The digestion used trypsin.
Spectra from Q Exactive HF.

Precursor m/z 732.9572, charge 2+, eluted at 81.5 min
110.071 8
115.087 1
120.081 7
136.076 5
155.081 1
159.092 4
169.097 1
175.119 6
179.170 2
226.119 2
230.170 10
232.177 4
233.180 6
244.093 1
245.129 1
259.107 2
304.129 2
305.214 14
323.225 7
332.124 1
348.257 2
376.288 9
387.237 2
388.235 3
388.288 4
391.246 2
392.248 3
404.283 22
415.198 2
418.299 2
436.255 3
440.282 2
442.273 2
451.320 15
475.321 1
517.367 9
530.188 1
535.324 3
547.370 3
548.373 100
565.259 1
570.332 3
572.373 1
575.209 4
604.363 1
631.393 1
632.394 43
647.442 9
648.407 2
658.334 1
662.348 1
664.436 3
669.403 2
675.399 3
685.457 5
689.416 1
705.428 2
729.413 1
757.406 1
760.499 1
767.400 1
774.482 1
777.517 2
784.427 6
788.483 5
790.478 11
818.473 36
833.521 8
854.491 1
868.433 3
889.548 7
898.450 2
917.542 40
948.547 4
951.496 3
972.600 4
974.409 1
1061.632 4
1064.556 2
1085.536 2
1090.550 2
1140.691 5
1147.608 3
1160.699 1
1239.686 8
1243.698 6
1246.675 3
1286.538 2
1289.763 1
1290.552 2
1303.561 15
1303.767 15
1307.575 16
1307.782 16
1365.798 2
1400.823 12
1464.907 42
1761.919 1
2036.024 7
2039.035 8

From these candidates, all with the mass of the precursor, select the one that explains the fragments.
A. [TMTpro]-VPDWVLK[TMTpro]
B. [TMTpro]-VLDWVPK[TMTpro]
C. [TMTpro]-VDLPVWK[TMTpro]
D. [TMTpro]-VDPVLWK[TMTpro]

Candidate B, [TMTpro]-VLDWVPK[TMTpro]. Count the b and y ions that match: 3 for A, 11 for B, 5 for C and 3 for D.

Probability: 99%
Interpreted peaks:
immonium W 159.092
cleaved tag 305.214
a1+ 376.288
b1+ 404.283
LDW internal 415.198
y1+ 451.320
b2+ 517.367
y2+ 548.373
b3+ 632.394
y3+ 647.442
a4+ 790.478
b4+ 818.473
y4+ 833.521
a5+ 889.548
b5+ 917.542
y5+ 948.547
y6+ 1061.632
precursor+ 1464.907